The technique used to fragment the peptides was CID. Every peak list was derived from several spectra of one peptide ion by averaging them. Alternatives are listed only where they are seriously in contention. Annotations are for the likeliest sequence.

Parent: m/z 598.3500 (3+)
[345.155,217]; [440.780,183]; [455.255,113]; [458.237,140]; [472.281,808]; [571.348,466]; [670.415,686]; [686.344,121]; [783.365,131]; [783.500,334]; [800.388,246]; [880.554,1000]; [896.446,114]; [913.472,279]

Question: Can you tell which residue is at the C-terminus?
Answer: Arginine, i.e. R.

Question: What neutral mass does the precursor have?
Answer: Evaluating 3 × (m/z − 1.00728) gives 1792.028 Da.

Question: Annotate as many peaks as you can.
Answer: 472.281 (y4) | 571.348 (y5 +V) | 670.415 (y6 +V) | 783.500 (y7 +L) | 880.554 (y8 +P) | 440.780 (y8^2+) | 345.155 (b3 +VNM) | 458.237 (b4 +I) | 686.344 (b6 +LD) | 800.388 (b7 +N) | 913.472 (b8 +L) | 455.255 (y4-NH3) | 783.365 (b7-NH3) | 896.446 (b8-NH3)

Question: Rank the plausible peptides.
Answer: VNMILDNLPLVVPVTR
Confidence in the match: very high
Also possible: none

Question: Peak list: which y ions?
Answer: y4, y5, y6, y7 and y8.

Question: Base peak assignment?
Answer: The peak at m/z 880.554 is assigned to y8, which represents the last 8 residues (PLVVPVTR), charge 1+.